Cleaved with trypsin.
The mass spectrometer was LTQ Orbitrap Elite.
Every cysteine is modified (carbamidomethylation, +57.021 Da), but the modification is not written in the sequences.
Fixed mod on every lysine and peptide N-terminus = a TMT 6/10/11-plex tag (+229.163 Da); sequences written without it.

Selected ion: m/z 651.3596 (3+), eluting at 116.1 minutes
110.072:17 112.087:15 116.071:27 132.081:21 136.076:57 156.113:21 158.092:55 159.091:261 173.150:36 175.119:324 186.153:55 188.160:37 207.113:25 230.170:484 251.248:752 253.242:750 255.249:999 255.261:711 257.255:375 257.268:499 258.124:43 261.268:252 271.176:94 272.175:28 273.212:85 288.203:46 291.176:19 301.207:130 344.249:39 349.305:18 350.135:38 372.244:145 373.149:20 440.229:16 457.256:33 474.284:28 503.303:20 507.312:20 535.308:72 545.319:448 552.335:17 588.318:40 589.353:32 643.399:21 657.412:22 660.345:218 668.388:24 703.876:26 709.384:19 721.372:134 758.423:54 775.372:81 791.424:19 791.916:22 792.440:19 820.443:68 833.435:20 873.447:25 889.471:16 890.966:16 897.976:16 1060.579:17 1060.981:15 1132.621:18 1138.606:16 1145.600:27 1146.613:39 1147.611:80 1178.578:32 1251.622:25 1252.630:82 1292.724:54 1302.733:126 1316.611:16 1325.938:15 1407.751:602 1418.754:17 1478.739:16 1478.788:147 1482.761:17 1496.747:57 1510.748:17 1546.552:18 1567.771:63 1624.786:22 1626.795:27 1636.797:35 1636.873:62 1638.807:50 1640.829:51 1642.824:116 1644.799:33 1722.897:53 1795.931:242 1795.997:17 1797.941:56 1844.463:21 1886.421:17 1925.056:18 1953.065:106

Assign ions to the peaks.
- 112.087: imm. R-NH3
- 136.076: imm. Y
- 158.092: y1-NH3
- 159.091: imm. W
- 175.119: y1
- 230.170: whole tag
- 271.176: y2-NH3
- 273.212: a1
- 288.203: y2
- 301.207: b1
- 344.249: a2
- 350.135: int(AYD)
- 372.244: b2
- 373.149: int(DAW)
- 457.256: y3-NH3
- 474.284: y3
- 507.312: a3
- 535.308: b3
- 545.319: y4
- 588.318: int(KDD)
- 589.353: b7^2+
- 643.399: int(DAVK)
- 660.345: y5
- 709.384: y10^2+
- 721.372: b5
- 775.372: y6
- 792.440: a6
- 820.443: b6
- 889.471: b12^2+
- 1132.621: y7
- 1292.724: b8
- 1302.733: y9
- 1407.751: b9
- 1478.788: b10

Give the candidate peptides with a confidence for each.
AAYDAVKDDAWLR
Match probability: 99%

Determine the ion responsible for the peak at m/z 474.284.
m/z 474.284 = y3; the last 3 residues (WLR), charge 1+.

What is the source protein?
Malate dehydrogenase (A0A3Q2D570), residues 225 to 237 (other genes whose proteins hold it: 1).

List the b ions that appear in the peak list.
b1, b2, b3, b5, b6, b7, b8, b9, b10 and b12.